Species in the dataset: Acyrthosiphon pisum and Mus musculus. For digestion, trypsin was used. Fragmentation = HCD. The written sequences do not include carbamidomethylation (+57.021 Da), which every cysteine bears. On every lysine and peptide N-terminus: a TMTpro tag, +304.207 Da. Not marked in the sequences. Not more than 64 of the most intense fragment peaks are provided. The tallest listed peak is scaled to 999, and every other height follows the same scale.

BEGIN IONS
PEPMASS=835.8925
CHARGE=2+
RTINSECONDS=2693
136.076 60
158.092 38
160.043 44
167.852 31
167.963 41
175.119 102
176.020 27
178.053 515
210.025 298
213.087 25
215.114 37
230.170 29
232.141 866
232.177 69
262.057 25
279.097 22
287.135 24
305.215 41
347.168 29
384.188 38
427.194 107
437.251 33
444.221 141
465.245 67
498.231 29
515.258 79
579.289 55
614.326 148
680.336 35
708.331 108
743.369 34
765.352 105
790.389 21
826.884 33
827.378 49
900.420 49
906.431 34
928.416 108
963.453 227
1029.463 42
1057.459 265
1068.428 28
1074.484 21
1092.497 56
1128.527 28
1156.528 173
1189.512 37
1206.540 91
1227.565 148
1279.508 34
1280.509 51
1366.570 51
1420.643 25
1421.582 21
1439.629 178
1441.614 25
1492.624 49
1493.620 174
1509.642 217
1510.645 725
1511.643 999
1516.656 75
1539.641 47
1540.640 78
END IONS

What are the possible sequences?
  CNEGYEVAPDGR 99%

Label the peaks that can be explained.
immonium Y = 136.08, y1-NH3 = 158.09, y1 = 175.12, int PD = 213.09, y2-NH3 = 215.11, y2 = 232.14, whole tag = 305.22, y3 = 347.17, y4-NH3 = 427.19, a1 = 437.25, y4 = 444.22, b1 = 465.25, y5-NH3 = 498.23, y5 = 515.26, b2 = 579.29, y6 = 614.33, a3 = 680.34, b3 = 708.33, y7 = 743.37, b4 = 765.35, precursor-H2O^2+ = 826.88, precursor-NH3^2+ = 827.38, a5 = 900.42, y8 = 906.43, b5 = 928.42, y9 = 963.45, a6 = 1029.46, b6 = 1057.46, y10-H2O = 1074.48, y10 = 1092.50, a7 = 1128.53, b7 = 1156.53, y11-NH3 = 1189.51, y11 = 1206.54, b8 = 1227.57

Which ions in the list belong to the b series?
b1, b2, b3, b4, b5, b6, b7 and b8.

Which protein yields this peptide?
Fibrillin-1 (Fbn1, Q61554, Mus musculus), residues 1960 to 1971.

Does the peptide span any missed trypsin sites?
No missed sites.

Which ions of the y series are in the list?
y1, y2, y3, y4, y5, y6, y7, y8, y9, y10 and y11.